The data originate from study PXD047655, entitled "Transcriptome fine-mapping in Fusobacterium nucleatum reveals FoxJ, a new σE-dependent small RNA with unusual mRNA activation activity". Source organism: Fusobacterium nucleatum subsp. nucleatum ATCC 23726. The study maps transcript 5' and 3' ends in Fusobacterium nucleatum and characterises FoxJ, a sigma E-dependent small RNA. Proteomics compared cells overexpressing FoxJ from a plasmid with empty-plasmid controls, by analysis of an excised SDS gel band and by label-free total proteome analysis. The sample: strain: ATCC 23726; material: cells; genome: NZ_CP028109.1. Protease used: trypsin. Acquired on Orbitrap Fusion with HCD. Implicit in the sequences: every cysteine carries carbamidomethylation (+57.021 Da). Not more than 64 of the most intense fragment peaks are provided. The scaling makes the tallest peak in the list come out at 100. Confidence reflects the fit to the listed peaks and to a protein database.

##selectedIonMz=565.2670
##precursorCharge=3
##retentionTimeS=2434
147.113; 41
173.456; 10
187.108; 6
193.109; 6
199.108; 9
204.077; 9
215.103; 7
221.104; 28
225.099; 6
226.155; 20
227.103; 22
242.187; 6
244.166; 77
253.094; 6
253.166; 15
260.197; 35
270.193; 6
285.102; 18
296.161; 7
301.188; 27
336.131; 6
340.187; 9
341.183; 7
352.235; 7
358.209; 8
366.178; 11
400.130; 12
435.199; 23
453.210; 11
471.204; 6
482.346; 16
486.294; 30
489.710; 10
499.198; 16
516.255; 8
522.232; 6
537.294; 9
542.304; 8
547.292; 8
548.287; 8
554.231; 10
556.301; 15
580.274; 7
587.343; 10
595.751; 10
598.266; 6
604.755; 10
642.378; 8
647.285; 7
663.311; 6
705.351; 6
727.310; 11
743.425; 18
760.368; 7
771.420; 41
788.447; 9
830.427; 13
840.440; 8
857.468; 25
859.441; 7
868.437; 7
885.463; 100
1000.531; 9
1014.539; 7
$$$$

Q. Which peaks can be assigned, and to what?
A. y1 +K at 147.113, y2 +L at 260.197, y4 +PE at 486.294, y5 +T at 587.343, y7 +NE at 830.427, y12^2+ at 705.351, y13^3+ +H at 516.255, b2 +M[+15.9949]H at 285.102, b3 +D at 400.130, b4 +V at 499.198, b5 +V at 598.266, b6 +E at 727.310, b8^2+ +HN at 489.710, b9^2+ +E at 554.231, b10^2+ +T at 604.755, y2-18 at 242.187, b2-64 at 221.104, b3-64 at 336.131, b4-64 at 435.199, b6-64 at 663.311, b10-18^2+ at 595.751, a4 at 471.204, internal-PEL at 340.187, internal-VEH at 366.178

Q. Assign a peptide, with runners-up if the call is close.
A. M[+15.9949]HDVVEHNETPELK [very strong]
Probably mixed in: IRVICENPK, charge 2, m/z 564.82; its peaks: y2 at 244.166, b2 at 270.193, y3 at 358.209, b4 at 482.346, b5 at 642.378, y5 at 647.285, y6 at 760.368, b6 at 771.420, y7 at 859.441, b7 at 885.463